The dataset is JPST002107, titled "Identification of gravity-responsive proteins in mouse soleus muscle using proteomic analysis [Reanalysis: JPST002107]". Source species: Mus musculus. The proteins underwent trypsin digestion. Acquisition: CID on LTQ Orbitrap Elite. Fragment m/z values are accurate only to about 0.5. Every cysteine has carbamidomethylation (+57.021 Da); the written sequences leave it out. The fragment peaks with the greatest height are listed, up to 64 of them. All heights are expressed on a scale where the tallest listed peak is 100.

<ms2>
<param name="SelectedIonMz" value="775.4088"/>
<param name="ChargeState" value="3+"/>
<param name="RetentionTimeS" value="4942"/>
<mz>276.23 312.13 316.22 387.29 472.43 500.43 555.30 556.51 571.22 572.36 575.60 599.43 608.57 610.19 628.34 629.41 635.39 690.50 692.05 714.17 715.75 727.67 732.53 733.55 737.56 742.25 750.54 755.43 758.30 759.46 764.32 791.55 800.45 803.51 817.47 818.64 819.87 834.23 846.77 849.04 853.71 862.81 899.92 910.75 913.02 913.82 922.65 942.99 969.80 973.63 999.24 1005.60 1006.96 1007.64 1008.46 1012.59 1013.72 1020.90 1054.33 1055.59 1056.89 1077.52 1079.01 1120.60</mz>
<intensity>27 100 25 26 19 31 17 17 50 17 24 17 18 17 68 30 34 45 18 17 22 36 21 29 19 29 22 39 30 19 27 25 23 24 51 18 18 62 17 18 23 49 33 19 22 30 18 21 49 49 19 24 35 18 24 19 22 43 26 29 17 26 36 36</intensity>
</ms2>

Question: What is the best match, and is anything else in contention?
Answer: APFALQVNTLPLNFDKAGDHR (99%)

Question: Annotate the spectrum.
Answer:
y2 312.13
b6 628.34
y17++ 969.80
b13++ 690.50
y19++ 1079.01
b19++ 1006.96
y11++ 635.39
b5 500.43
b6 13C 629.41
b10 1055.59
b4 387.29
b3 316.22
y16++ 913.02
y15++ 849.04
y12++ 692.05
y5 555.30

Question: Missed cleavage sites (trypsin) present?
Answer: The sequence shows 1: after K16.

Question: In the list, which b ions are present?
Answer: b3, b4, b5, b6, b10, b13 and b19.